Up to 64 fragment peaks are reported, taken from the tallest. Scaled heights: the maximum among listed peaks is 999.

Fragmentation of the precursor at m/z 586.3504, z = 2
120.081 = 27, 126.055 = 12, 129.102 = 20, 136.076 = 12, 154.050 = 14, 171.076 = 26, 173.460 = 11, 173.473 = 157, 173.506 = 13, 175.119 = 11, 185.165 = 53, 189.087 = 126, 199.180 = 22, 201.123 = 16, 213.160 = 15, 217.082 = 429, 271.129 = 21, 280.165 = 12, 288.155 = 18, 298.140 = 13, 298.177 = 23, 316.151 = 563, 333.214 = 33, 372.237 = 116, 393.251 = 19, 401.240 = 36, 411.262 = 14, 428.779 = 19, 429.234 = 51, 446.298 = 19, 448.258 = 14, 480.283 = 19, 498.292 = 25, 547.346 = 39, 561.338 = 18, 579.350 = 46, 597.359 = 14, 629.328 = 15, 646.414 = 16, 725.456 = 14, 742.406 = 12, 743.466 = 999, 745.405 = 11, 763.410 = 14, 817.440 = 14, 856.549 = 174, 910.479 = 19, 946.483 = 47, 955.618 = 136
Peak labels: [(333.214, "y_3"), (446.298, "y_4"), (547.346, "y_5"), (646.414, "y_6"), (743.466, "y_7"), (372.237, "y_7^2"), (856.549, "y_8"), (428.779, "y_8^2"), (955.618, "y_9"), (217.082, "b_2"), (316.151, "b_3"), (429.234, "b_4"), (129.102, "y_1-H2O"), (725.456, "y_7-H2O"), (298.140, "b_3-H2O"), (189.087, "a_2"), (288.155, "a_3"), (401.240, "a_4"), (185.165, "int(VI-CO)"), (201.123, "int(VT)"), (213.160, "int(VI)"), (280.165, "int(PVT-H2O)"), (298.177, "int(PVT)"), (411.262, "int(IPVT)"), (498.292, "int(PVTIS)"), (597.359, "int(PVTISV)")]
Proposed peptides:
#1 SEVIPVTISVK | 99%
Mods: none
Chemical formula: C53H94N12O17
Theoretical neutral mass: 1170.6860 Da
Intensity explained: 84%
Backbone bonds with an ion: 7 of 10
Protein: Acetyl-CoA acetyltransferase, mitochondrial (ACAT1, A0A4X1UYA3)
Protein's organism: Sus scrofa

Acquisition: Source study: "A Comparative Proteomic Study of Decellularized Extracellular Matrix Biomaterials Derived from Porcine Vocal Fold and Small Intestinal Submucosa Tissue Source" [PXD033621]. The analysed material came from Sus scrofa. Conditions of this sample: material: vocal fold; treatment: native (not decellularized). The proteins had been digested by trypsin. Mass spectrometer used: Orbitrap Fusion.